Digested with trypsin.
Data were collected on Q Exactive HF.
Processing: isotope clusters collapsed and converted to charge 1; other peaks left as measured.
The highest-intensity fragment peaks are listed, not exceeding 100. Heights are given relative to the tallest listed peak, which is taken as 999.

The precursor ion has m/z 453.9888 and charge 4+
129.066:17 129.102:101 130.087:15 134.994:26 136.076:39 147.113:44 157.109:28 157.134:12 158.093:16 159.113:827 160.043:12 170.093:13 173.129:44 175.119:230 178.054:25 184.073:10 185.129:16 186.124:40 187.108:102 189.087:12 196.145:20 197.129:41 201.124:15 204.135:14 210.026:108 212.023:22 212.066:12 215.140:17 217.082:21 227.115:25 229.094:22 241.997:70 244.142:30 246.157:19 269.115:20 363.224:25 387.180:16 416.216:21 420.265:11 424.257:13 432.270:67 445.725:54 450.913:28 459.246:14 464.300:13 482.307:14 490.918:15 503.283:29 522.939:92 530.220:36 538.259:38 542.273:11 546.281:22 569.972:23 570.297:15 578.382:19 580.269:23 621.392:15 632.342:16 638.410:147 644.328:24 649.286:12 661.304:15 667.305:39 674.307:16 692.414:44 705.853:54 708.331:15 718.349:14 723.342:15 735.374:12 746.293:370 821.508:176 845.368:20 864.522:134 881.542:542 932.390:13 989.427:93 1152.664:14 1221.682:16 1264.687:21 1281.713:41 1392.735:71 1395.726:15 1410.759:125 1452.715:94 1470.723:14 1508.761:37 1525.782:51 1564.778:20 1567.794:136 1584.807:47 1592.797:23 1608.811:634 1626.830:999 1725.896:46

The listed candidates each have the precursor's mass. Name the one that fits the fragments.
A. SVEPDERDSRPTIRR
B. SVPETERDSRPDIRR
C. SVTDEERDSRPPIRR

C

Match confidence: 99%
Peak annotations: y1-H2O at 157.109; y1-NH3 at 158.093; a2 at 159.113; int(VT-CO) at 173.129; y1 at 175.119; b2 at 187.108; int(TD-CO) at 189.087; int(VT) at 201.124; int(TD) at 217.082; int(SR) at 244.142; y7-H2O++ at 432.270; int(RPPI) at 464.300; int(DEER) at 530.220; y5 at 638.410; y7-NH3 at 864.522; y7 at 881.542; b8 at 932.390; y9 at 1152.664; y10-NH3 at 1264.687; y10 at 1281.713; y11-H2O at 1392.735; y11 at 1410.759; y12-NH3 at 1508.761; y12 at 1525.782; y13-H2O at 1608.811; y13 at 1626.830; y14 at 1725.896